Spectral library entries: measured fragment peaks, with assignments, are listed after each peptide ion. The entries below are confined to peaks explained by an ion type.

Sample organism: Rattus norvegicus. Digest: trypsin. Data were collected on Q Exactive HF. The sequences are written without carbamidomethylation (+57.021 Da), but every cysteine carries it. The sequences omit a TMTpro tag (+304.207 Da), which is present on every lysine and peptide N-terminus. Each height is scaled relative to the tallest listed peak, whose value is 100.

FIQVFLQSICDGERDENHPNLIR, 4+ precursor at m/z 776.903
110.071	8	immonium H
120.081	57	immonium F
175.119	12	y1
233.165	5	internal-FL-CO
242.150	5	internal-IQ
261.160	2	internal-FL
305.214	2	whole tag
325.187	3	internal-PNL
424.288	3	a1
452.283	30	b1
537.372	3	a2
565.367	41	b2
595.355	3	y5-NH3
612.383	27	y5
665.431	3	a3
693.426	100	b3
749.442	6	y6
764.500	6	a4
792.494	82	b4
863.483	7	y7
911.569	3	a5
922.537	3	b5-NH3
939.562	34	b5
992.527	9	y8
1052.647	8	b6
1089.536	2	y9-H2O
1107.553	4	y9
1263.655	6	y10
1432.695	8	y12-NH3
1449.720	68	y12
1547.722	4	y13-NH3
1564.745	8	y13
1707.752	8	y14-NH3
1724.776	38	y14
1820.838	4	y15-NH3
1837.860	30	y15
1907.874	11	y16-NH3
1924.892	94	y16
2035.929	72	y17-NH3
2052.951	73	y17
2149.016	13	y18-NH3
2166.035	65	y18
2296.082	12	y19-NH3
2313.103	51	y19
2356.154	5	b17
2395.150	4	y20-NH3
2412.172	16	y20
2540.232	4	y21
2653.312	2	y22
Reliability: 0.99